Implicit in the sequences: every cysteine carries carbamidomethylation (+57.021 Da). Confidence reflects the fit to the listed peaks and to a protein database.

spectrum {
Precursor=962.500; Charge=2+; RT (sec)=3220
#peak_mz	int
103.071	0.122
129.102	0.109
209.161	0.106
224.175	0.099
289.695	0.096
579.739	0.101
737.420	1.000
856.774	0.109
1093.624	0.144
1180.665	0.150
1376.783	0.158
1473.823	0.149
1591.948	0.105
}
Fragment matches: y15(2+) = 737.420, y11 = 1093.624, y12 = 1180.665, y14 = 1376.783, y15 = 1473.823
Leading candidate: AM[Oxidation]TMPPVSPVGAEGPVVLR (prob. 0.35); AMTM[Oxidation]PPVSPVGAEGPVVLR (prob. 0.25)
Measured neutral mass: 1922.985 Da

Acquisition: The sample derives from Homo sapiens. Experimental condition: run type: fraction series; material: kidney cortex biopsy, pooled; fraction: gel slice 04. Peptides were produced with trypsin as the protease. For these measurements the instrument was Q Exactive HF.